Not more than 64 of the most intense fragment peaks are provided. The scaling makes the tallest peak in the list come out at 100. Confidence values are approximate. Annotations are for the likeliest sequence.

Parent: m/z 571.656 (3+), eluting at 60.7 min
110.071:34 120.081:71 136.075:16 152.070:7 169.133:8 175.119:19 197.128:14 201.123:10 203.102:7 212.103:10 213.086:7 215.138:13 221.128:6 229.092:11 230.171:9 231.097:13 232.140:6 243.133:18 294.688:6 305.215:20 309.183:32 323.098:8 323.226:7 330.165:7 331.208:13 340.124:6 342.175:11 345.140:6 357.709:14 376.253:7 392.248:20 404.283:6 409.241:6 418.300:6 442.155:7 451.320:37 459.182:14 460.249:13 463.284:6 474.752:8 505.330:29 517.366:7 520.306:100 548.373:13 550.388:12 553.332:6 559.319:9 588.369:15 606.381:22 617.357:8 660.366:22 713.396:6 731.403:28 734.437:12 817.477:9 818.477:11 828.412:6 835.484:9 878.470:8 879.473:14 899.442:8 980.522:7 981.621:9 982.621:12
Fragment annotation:
175.12: y1
232.14: y2
331.21: y3
460.25: y4
559.32: y5
660.37: y6
731.40: y7
878.47: y8
392.25: b1
505.33: b2
606.38: b3
734.44: b4
835.48: b5
713.40: y7-H2O
588.37: b3-H2O
817.48: b5-H2O
330.17: internal TVE
120.08: Imm-F
305.22: whole tag
Top candidate: [TMTpro]-SLTQTFATVEVGR [high, 99%]
Monoisotopic mass: 1711.9429 Da; Matched intensity: 37%; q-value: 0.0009; Observed mass: 1711.946 Da; Order not fixed by the main ion series: none

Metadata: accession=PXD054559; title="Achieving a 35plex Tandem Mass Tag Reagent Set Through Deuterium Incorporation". Sample source (organism): Homo sapiens. Conditions of this sample: material: cells. The proteins were cleaved with trypsin. Spectra were acquired by HCD fragmentation.